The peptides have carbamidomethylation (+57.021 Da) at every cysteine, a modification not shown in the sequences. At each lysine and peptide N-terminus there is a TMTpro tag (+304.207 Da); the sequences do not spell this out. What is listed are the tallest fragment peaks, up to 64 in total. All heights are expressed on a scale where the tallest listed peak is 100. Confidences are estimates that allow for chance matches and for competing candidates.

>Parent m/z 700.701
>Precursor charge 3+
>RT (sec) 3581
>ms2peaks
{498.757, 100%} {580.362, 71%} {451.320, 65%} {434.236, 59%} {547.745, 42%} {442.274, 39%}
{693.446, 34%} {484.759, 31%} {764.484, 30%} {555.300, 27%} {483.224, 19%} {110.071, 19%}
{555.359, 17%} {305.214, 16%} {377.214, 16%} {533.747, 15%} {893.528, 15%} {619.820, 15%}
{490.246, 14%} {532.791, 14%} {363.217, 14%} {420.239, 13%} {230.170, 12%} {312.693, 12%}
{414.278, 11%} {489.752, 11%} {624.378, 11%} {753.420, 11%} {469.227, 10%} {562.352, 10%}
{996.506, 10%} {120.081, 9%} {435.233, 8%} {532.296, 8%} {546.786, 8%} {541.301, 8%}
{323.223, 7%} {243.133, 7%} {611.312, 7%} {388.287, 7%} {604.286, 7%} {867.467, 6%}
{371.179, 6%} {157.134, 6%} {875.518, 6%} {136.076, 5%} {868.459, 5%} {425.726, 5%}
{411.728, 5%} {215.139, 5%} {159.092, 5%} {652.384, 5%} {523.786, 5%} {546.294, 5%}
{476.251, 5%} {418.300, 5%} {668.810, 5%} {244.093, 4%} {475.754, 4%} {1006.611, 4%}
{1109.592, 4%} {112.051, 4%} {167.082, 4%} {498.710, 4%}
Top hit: HLS[+79.9663]ENELEALEK (near certain)
Modifications: phosphorylation on S3
Chemical formula: C76[13C]14H149N18[15N]4O32P
Calculated monoisotopic mass: 2099.0797 Da
Share of listed intensity explained: 72%
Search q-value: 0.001
Species: Homo sapiens
Observed mass: 2099.081 Da
Termini: one end was not made by the enzyme
Order not shown by the fragments: S3-N5
Peak annotations: 110.071 -> immonium H; 215.139 -> internal EL-CO; 243.133 -> internal EL; 244.093 -> internal EN; 305.214 -> tag ion; 312.693 -> b3-H3PO4^2+; 377.214 -> b4-H3PO4^2+; 414.278 -> a1; 434.236 -> b5-H3PO4^2+; 442.274 -> b1; 451.320 -> y1; 483.224 -> b5^2+; 498.757 -> b6-H3PO4^2+; 547.745 -> b6^2+; 555.300 -> b7-H3PO4^2+; 555.359 -> b2; 562.352 -> y2-H2O; 580.362 -> y2; 604.286 -> b7^2+; 619.820 -> b8-H3PO4^2+; 624.378 -> b3-H3PO4; 668.810 -> b8^2+; 693.446 -> y3; 753.420 -> b4-H3PO4; 764.484 -> y4; 867.467 -> b5-H3PO4; 875.518 -> y5-H2O; 893.528 -> y5; 996.506 -> b6-H3PO4; 1006.611 -> y6; 1109.592 -> b7-H3PO4

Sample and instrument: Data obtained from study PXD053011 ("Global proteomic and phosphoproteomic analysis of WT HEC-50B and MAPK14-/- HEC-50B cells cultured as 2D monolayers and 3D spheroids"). The sample was taken from Homo sapiens. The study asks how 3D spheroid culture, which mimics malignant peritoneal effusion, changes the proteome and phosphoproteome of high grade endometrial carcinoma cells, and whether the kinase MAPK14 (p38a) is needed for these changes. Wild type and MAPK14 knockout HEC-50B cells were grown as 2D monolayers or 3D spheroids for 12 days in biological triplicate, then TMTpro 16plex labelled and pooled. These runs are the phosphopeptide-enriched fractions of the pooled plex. Protein digestion was performed with trypsin. The instrument in this experiment was Orbitrap Exploris 480; ions were fragmented by HCD.